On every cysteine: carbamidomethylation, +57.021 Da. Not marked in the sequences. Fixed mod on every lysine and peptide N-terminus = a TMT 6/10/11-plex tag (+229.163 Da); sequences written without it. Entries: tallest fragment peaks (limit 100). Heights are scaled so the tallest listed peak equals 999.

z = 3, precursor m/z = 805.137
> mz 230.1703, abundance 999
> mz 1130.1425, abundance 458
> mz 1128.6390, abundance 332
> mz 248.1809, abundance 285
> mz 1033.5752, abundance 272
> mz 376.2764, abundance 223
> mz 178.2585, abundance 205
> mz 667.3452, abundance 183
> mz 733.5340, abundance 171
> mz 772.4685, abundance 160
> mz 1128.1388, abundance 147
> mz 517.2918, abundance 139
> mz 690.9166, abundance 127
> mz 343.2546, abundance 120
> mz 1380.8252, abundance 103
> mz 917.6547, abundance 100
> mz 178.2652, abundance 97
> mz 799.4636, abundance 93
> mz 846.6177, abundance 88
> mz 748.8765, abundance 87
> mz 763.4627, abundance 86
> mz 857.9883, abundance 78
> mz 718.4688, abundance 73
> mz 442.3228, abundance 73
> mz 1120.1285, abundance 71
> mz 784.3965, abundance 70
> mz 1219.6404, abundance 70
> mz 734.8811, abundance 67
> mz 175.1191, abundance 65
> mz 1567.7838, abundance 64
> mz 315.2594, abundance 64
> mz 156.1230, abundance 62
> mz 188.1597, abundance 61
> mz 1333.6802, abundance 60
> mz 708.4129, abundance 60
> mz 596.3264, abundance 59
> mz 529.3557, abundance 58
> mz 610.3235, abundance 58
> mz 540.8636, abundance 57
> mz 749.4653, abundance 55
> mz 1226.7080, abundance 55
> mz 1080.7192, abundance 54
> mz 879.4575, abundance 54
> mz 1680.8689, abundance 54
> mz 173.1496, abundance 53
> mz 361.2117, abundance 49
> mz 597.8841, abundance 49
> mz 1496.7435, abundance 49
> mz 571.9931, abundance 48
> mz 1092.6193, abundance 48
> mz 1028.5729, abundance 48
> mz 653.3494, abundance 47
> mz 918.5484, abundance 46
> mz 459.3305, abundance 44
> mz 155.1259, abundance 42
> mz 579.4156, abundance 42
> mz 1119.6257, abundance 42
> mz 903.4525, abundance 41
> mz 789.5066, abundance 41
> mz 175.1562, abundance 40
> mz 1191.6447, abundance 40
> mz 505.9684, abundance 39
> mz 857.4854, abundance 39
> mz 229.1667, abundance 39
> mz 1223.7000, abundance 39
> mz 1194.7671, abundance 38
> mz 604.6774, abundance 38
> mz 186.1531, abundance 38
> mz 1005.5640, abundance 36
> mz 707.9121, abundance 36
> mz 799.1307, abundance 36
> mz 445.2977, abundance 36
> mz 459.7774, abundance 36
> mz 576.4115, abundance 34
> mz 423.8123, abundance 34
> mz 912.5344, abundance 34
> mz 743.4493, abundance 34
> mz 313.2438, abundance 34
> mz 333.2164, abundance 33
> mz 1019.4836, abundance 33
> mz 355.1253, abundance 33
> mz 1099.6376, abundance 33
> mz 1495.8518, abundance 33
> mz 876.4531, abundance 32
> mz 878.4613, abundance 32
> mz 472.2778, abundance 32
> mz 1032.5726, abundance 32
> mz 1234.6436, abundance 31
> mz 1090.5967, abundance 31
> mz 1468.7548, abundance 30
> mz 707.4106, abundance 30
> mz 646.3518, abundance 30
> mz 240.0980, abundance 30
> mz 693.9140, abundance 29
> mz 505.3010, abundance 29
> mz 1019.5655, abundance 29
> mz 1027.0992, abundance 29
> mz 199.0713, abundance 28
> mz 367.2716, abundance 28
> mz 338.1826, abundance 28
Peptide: MKAEDGENYAIKK (0.99)
Elemental formula: C96[13C]16H185N21[15N]4O30S
Calculated mass: 2412.3858 Da
Bonds covered: 12 of 12
Order not shown by the fragments: none
Peak assignments:
y1: 376.2764
y2: 733.5340
y2++: 367.2716
y3: 846.6177
y3++: 423.8123
y4: 917.6547
y4++: 459.3305
y5: 1080.7192
y5++: 540.8636
y6: 1194.7671
y6++: 597.8841
y8: 1380.8252
y8++: 690.9166
y9: 1495.8518
y12++: 1027.0992
b1: 361.2117
b2: 718.4688
b3: 789.5066
b4: 918.5484
b4++: 459.7774
b5: 1033.5752
b5++: 517.2918
b6: 1090.5967
b7: 1219.6404
b7++: 610.3235
b8: 1333.6802
b8++: 667.3452
b9: 1496.7435
b9++: 748.8765
b10: 1567.7838
b10++: 784.3965
b11: 1680.8689
b12++: 1019.5655
a1: 333.2164
a7: 1191.6447
a9: 1468.7548
prec-H2O+++: 799.1307
prec-NH3+++: 799.4636
cleaved tag: 230.1703

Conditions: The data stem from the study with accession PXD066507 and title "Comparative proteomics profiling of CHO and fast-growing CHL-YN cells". Sample organism: Cricetulus griseus. The sample: tmt channels: CHO-K1-IgG cells, CHL-YN-IgG cells, lung tissue (triplicates); fraction: 12. Digestion: trypsin. Precursors were fragmented using HCD; instrument: Orbitrap Fusion Lumos.